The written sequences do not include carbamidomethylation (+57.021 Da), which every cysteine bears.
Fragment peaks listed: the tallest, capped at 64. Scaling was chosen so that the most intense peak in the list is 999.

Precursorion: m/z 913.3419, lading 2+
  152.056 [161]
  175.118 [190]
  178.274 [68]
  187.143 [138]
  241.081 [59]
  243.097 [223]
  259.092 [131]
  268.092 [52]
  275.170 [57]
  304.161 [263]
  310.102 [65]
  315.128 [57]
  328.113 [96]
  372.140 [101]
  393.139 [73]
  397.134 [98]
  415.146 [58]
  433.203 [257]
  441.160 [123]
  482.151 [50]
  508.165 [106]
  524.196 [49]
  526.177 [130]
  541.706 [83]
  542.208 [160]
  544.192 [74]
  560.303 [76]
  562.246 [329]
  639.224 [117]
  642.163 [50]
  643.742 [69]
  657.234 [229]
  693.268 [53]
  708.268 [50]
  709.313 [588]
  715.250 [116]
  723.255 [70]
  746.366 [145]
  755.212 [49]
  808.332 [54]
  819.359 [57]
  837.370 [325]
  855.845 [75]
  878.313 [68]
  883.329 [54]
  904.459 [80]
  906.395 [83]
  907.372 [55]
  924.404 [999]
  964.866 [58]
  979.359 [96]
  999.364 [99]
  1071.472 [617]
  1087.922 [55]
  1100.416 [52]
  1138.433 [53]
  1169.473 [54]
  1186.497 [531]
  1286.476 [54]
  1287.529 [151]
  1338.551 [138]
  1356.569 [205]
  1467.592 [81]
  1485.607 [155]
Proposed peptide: [Acetyl]-AEES[Phospho]TDFSQFEEER, firm, 99%
Modifications: acetylation on the N-terminus and phosphorylation on S4
Formula: C73H105N18O35P
Mass error: -1.9 ppm
Matched intensity: 63%
Backbone bonds with an ion: 11 of 13
Residues the ladder does not order: A1-E2, S4-T5
Ions assigned:
| m/z | ion |
|---|---|
| 175.118 | y1 |
| 241.081 | EE-H2O internal |
| 243.097 | b2 |
| 259.092 | EE internal |
| 304.161 | y2 |
| 372.140 | b3 |
| 433.203 | y3 |
| 441.160 | b4-H3PO4 |
| 542.208 | b5-H3PO4 |
| 562.246 | y4 |
| 657.234 | b6-H3PO4 |
| 709.313 | y5 |
| 755.212 | b6 |
| 819.359 | y6-H2O |
| 837.370 | y6 |
| 906.395 | y7-H2O |
| 907.372 | y7-NH3 |
| 924.404 | y7 |
| 1071.472 | y8 |
| 1169.473 | y9-NH3 |
| 1186.497 | y9 |
| 1356.569 | y11-H3PO4 |
| 1485.607 | y12-H3PO4 |

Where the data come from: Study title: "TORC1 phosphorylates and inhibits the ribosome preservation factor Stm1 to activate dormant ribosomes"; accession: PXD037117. Species listed for the study: Saccharomyces cerevisiae and Homo sapiens. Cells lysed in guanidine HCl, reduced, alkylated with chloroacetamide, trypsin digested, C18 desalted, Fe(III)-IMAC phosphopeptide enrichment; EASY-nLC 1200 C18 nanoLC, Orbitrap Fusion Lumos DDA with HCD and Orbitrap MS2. Conditions of this sample: extract: phosphopeptides (Fe(III)-IMAC enrichment). The experiment used Orbitrap Fusion Lumos as its mass spectrometer.